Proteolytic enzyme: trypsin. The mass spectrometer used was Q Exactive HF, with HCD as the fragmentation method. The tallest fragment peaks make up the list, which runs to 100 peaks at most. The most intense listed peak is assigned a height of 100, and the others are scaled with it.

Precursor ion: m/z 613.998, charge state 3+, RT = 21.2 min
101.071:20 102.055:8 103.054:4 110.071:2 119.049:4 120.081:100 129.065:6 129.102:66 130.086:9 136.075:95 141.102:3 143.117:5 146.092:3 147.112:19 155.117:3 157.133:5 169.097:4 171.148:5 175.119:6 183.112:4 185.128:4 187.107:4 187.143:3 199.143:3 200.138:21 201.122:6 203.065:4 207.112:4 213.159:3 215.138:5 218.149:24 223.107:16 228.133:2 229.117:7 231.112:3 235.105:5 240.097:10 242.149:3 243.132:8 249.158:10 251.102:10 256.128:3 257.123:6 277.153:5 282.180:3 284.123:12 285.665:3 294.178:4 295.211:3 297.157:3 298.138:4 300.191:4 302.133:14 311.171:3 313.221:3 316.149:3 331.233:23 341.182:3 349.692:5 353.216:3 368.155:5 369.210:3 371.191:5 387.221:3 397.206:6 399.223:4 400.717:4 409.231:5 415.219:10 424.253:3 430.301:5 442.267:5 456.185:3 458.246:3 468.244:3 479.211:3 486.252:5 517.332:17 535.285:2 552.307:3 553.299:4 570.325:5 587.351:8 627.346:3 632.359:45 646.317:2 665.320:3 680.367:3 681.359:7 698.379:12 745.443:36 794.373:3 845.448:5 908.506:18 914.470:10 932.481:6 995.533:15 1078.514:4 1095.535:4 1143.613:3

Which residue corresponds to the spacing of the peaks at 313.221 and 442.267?
Measured gap 129.046 versus residue mass 129.043: a match to glutamate (E).

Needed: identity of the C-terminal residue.
The residue is lysine (K).

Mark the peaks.
101.071 Q immonium
102.055 E immonium
120.081 F immonium
129.102 y1-18
130.086 y1-17
136.075 Y immonium
147.112 y1
157.133 internal LA-28
169.097 internal SV-18
183.112 b2-17
185.128 internal LA
187.107 internal SV
200.138 b2
201.122 y2-17
203.065 internal DS
207.112 internal FS-28
213.159 internal VL
215.138 internal LE-28
218.149 y2
223.107 internal SY-28
229.117 internal LD
235.105 internal FS
243.132 internal LE
251.102 internal SY
257.123 internal QQ
277.153 b5-17^2
282.180 internal SVL-18
284.123 internal DSV-18
285.665 b5^2
295.211 b3-18
298.138 internal LDS-18
300.191 internal SVL
302.133 internal DSV
313.221 b3
316.149 internal LDS
331.233 y3
341.182 b6-17^2
349.692 b6^2
371.191 internal LEQ
415.219 internal LDSV
424.253 b4-18
430.301 y4
442.267 b4
479.211 internal SYLD
517.332 y5
552.307 b5-18
553.299 b5-17
570.325 b5
632.359 y6
680.367 b6-18
681.359 b6-17
698.379 b6
745.443 y7
845.448 b7
908.506 y8
914.470 b8-18
932.481 b8
995.533 y9
1078.514 b9-17
1095.535 b9

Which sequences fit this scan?
AKLEQQFSYLDSVLAK
Match confidence: 99%